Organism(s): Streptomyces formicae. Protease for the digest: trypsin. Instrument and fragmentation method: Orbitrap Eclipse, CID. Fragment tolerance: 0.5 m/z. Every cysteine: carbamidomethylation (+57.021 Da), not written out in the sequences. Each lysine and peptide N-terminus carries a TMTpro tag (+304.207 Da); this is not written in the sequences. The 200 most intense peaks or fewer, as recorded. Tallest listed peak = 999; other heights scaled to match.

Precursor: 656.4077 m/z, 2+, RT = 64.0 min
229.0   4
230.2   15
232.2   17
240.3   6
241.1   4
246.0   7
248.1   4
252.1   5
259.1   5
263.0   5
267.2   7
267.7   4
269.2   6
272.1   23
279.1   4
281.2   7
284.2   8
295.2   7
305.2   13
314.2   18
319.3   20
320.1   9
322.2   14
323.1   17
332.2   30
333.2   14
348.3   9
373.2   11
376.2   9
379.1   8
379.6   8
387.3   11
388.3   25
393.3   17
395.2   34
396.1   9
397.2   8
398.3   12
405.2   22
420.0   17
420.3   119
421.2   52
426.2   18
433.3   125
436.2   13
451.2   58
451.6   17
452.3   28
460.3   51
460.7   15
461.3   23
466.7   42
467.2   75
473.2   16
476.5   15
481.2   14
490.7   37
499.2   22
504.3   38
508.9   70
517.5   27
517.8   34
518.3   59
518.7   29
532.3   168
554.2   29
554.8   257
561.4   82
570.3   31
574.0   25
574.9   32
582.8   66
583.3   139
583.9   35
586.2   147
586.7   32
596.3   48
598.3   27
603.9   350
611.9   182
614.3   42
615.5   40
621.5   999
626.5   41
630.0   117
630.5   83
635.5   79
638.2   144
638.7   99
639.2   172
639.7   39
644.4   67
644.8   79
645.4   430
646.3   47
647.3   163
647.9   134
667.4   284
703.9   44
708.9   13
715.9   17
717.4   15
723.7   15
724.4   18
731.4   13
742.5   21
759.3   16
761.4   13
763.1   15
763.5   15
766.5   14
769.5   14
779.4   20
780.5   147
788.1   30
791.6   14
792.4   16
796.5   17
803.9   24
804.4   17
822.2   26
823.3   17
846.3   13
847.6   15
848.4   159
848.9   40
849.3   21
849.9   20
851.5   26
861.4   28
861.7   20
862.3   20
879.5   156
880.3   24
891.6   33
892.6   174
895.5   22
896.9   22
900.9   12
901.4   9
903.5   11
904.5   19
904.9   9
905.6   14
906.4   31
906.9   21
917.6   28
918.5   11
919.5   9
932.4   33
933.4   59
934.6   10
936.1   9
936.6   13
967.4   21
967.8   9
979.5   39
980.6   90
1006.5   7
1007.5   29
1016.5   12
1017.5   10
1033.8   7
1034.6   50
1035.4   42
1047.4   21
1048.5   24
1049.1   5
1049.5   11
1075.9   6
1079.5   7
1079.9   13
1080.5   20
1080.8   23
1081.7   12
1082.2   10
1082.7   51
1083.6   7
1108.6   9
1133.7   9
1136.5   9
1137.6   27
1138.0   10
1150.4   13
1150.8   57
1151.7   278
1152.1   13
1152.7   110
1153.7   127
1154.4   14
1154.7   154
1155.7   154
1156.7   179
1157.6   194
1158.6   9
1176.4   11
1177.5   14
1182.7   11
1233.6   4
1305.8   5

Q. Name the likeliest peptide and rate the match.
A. QVLPPGALGR
P(correct): 99%

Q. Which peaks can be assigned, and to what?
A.
a1	405.2
b1	433.3
a2	504.3
b2	532.3
y6	570.3
b3	645.4
b3 M+1	646.3
parent-H2O(2+)	647.3
y7	667.4
b4	742.5
y8	780.5
y9	879.5
y9 M+1	880.3
b8	1080.8
b8 M+1	1081.7
b9	1137.6

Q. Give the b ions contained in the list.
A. b1, b2, b3, b4, b8 and b9.

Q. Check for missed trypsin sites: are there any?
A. Zero.

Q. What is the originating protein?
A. Nicotinate-nucleotide--dimethylbenzimidazole phosphoribosyltransferase (cobT, A0A291Q6R8), residues 31 to 40.